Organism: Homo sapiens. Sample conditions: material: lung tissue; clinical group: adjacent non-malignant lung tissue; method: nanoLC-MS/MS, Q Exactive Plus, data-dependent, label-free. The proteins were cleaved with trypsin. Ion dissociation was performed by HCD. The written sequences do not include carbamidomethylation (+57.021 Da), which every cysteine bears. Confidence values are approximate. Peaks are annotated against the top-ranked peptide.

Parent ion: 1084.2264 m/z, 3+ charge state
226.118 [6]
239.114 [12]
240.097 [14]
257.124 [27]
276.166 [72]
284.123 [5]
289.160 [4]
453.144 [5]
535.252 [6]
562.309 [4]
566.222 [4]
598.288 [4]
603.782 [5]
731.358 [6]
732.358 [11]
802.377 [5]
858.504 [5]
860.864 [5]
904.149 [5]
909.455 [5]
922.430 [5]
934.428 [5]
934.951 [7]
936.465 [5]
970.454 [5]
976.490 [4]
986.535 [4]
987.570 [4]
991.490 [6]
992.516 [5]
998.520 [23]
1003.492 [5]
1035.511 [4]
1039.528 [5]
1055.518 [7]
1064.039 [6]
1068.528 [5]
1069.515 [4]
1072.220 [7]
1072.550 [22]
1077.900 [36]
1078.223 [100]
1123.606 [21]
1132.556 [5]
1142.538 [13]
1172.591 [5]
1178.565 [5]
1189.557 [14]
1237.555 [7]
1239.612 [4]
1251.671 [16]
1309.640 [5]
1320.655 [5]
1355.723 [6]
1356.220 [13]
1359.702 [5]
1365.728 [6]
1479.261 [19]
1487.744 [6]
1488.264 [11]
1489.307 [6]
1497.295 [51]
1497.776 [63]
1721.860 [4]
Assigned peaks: 276.166 y(2) +TR, 858.504 y(7), 1123.606 y(9) +HQ, 562.309 y(9)++, 1251.671 y(10) +Q, 1355.723 y(24)++, 1497.295 y(27)++ +PAD, 998.520 y(27)+++, 257.124 b(2) +QQ, 909.455 b(9), 1064.039 b(20)++, 1132.556 b(21)++ +H, 1487.744 b(27)++, 1488.264 y(27)-H2O++, 239.114 b(2)-H2O, 240.097 b(2)-NH3, 934.951 b(18)-NH3++, 991.490 b(19)-NH3++, 1055.518 b(20)-NH3++, 1479.261 b(27)-NH3++, 1077.900 prec-H2O+++, 1078.223 prec-NH3+++, 226.118 int(QP), 284.123 int(PAD), 1356.220 y(24)++ 13C
Interpretation: QQPADAAARPGVHETLNEIQHQLQLLDTR via the M+1 peak
Match confidence: 85%
Elemental formula: C138H225N45O46 | Matched intensity: 63% | Bonds covered: 8 of 28 | Source protein: EMILIN-1 (EMILIN1, Q9Y6C2) | Taxon: Homo sapiens | Residues the ladder does not order: P3-D5, A6-R9, P10-I19, L23-D27, T28-R29